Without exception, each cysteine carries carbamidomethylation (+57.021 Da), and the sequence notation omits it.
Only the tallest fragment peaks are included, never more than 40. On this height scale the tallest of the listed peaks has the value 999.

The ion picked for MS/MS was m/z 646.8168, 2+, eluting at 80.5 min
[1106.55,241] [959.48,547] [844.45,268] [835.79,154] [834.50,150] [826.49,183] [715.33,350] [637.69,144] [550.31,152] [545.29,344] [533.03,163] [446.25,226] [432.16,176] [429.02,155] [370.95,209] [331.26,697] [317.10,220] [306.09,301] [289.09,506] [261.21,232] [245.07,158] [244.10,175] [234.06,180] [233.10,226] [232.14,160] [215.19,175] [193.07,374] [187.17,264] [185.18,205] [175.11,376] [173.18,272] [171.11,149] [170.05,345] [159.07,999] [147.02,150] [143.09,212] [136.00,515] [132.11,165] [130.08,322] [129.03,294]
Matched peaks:
m/z 175.11: y_1
m/z 331.26: y_3
m/z 446.25: y_4
m/z 545.29: y_5
m/z 715.33: y_7
m/z 844.45: y_8
m/z 959.48: y_9
m/z 1106.55: y_10
m/z 826.49: y_8-H2O
m/z 317.10: b_2-NH3
m/z 432.16: b_3-NH3
m/z 306.09: a_2
m/z 550.31: a_4
m/z 637.69: prec-H2O++
Possible identities:
#1 WFDEGLVDGVR, confident, 99%
Mods: none
Theoretical neutral mass: 1291.6197 Da
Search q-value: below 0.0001
Protein: Putative maltooligosyltrehalose synthase (MSMEG3192, A4ZHS7)
Protein's organism: Mycolicibacterium smegmatis
Observed mass: 1291.619 Da
Order taken from the database: G5-L6, G9-V10

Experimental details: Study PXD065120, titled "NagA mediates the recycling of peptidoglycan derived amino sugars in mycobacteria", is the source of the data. The analysed material came from Mycolicibacterium smegmatis. Conditions of this sample: material: whole cells; medium: Middlebrook 7H9; time: mid-exponential phase (OD600 0.8); genotype: nagA deletion mutant. Protein cleavage by trypsin. MS/MS acquired on Orbitrap Fusion. Expect fragment mass errors of up to 0.5 m/z.